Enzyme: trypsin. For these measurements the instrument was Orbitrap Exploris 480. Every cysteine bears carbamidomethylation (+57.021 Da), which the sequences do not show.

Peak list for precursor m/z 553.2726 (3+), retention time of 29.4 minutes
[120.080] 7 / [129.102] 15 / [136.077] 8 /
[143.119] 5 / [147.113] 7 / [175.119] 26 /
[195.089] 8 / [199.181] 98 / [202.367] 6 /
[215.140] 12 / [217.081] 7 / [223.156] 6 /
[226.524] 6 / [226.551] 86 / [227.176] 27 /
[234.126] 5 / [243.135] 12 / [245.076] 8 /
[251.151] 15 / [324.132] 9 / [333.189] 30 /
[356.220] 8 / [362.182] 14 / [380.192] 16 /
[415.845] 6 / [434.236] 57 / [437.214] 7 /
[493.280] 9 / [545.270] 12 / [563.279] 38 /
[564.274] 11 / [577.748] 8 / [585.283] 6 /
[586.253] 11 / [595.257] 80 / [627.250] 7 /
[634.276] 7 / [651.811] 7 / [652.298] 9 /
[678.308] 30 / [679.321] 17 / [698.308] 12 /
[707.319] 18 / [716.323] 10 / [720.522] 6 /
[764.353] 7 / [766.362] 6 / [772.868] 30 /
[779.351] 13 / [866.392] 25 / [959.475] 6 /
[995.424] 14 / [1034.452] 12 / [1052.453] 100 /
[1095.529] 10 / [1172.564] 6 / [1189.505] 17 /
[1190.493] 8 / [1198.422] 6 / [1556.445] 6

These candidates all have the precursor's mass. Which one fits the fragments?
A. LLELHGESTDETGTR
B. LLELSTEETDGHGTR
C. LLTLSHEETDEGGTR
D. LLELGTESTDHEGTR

Option A. The b and y ions that match come to 17 for A, 9 for B, 6 for C and 9 for D.

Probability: 0.99
Identified fragments: 175.119 = y1; 195.089 = internal HG; 199.181 = a2; 215.140 = internal LE-CO; 217.081 = internal ES; 223.156 = internal LH-CO; 227.176 = b2; 243.135 = internal LE; 245.076 = internal DE; 251.151 = internal LH; 324.132 = internal HGE; 333.189 = y3; 356.220 = b3; 362.182 = internal ELH-H2O; 380.192 = internal ELH; 434.236 = y4; 437.214 = internal ELHG; 493.280 = internal LELH; 545.270 = y5-H2O; 563.279 = y5; 586.253 = y11-H2O++; 595.257 = y11++; 651.811 = y12++; 678.308 = y6; 707.319 = y13-H2O++; 716.323 = y13++; 764.353 = y14-NH3++; 772.868 = y14++; 779.351 = y7; 866.392 = y8; 995.424 = y9; 1034.452 = y10-H2O; 1052.453 = y10; 1095.529 = b10; 1189.505 = y11